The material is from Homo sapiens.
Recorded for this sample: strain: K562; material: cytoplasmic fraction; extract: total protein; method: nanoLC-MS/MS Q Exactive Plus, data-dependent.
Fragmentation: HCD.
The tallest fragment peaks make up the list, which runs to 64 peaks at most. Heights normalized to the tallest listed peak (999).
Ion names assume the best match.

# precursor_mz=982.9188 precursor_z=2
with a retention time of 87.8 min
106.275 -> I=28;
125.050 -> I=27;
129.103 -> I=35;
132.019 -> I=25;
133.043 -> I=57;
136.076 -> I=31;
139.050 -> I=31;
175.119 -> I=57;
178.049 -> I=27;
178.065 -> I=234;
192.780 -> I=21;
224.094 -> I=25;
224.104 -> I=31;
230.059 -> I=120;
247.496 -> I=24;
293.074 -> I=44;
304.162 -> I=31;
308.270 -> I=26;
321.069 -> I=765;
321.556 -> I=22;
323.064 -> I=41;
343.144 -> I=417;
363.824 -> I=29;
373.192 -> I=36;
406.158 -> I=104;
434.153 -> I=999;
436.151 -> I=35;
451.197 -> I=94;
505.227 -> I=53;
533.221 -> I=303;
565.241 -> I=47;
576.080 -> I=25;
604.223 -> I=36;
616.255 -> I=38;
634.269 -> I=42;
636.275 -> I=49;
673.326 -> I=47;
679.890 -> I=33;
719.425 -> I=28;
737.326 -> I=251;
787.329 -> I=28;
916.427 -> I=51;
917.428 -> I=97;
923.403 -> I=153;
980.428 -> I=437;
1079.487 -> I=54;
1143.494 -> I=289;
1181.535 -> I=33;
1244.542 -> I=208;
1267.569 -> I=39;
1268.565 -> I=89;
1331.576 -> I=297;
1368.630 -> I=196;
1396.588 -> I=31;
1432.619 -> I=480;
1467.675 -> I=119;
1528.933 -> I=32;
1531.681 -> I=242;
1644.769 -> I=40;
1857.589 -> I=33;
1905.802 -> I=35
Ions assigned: y(1) +R (175.119) | y(2) +E (304.162) | y(3) +M(+15.99) (451.197) | y(4) +N (565.241) | y(5) +A (636.275) | y(6) +T (737.326) | y(7) +W (923.403) | y(8) +G (980.428) | y(9) +Y (1143.494) | y(10) +T (1244.542) | y(11) +S (1331.576) | y(12) +T (1432.619) | y(13) +V (1531.681) | y(14) +I (1644.769) | b(2) +C(+57.02)C(+57.02) (321.069) | b(3) +I (434.153) | b(4) +V (533.221) | b(5) +T (634.269) | y(6)-CH4SO (673.326) | y(8)-CH4SO (916.427) | y(9)-CH4SO (1079.487) | y(11)-CH4SO (1267.569) | b(5)-H2O (616.255) | a(1) (133.043) | a(2) (293.074) | a(3) (406.158) | a(4) (505.227) | int. C(+57.02)IV (373.192) | imm Y (136.076)
Sequence: C(+57.02)C(+57.02)IVTSTYGWTANM(+15.99)ER (confidence 0.99)
Molecular formula: C81H125N23O28S3; Calculated mass: 1963.8227 Da; Precursor error: +0.2 ppm; Share of listed intensity explained: 73%; Cleavages seen: 14 of 15; Observed mass: 1963.823 Da